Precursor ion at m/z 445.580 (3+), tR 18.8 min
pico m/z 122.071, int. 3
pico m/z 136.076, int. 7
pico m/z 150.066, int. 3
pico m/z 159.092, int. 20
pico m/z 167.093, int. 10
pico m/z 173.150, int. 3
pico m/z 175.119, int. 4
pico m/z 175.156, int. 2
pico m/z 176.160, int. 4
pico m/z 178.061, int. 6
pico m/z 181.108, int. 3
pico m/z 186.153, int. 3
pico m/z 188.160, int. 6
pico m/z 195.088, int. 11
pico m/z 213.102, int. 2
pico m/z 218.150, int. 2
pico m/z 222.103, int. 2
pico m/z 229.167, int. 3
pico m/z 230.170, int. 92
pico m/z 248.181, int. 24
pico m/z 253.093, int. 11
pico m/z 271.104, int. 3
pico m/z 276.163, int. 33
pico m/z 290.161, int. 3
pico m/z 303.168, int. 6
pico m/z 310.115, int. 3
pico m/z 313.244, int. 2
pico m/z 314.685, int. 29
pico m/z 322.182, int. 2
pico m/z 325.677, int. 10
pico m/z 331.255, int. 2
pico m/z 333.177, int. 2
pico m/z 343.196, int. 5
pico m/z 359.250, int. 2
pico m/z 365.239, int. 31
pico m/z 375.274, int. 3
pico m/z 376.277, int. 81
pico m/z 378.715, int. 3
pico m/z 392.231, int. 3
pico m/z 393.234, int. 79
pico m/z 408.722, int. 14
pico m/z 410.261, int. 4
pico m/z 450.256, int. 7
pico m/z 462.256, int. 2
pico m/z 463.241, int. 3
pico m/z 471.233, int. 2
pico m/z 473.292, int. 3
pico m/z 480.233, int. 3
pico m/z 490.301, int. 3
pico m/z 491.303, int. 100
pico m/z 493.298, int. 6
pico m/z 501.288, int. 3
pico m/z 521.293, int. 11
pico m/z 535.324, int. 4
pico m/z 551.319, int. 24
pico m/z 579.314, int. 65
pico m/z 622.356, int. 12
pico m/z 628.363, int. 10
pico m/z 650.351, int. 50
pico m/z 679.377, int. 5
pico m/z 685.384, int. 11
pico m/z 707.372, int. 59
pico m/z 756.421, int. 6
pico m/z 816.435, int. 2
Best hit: [TMT6plex]-YWAGHDK[TMT6plex] (0.99)
Elemental formula: C57[13C]8H93N13[15N]2O15
Calculated mass: 1333.7185 Da
Intensity explained: 79%
Bonds covered: 6 of 6
Source protein: Contactin-1 (Cntn1, Q63198)
Taxon: Rattus norvegicus
Observed mass: 1333.718 Da
Stretches of unproven order: none
Labelled peaks:
| m/z | ion |
|---|---|
| 376.277 | y1 |
| 491.303 | y2 |
| 628.363 | y3 |
| 314.685 | y3(2+) |
| 685.384 | y4 |
| 343.196 | y4(2+) |
| 756.421 | y5 |
| 378.715 | y5(2+) |
| 393.234 | b1 |
| 579.314 | b2 |
| 650.351 | b3 |
| 707.372 | b4 |
| 480.233 | b6(2+) |
| 359.250 | y1-NH3 |
| 473.292 | y2-H2O |
| 463.241 | y6-NH3(2+) |
| 471.233 | b6-H2O(2+) |
| 365.239 | a1 |
| 551.319 | a2 |
| 622.356 | a3 |
| 679.377 | a4 |
| 167.093 | internal GH-CO |
| 195.088 | internal GH |
| 253.093 | internal HD |
| 310.115 | internal GHD |
| 136.076 | immonium Y |
| 159.092 | immonium W |
| 230.170 | whole tag |

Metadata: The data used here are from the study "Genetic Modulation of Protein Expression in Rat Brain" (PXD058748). Derived from Rattus norvegicus. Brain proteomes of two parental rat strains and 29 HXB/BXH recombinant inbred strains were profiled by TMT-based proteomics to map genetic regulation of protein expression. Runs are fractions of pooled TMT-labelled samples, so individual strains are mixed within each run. Experimental condition: material: whole brain. Digestion: trypsin. The instrument was Orbitrap Fusion, and the fragmentation method was HCD.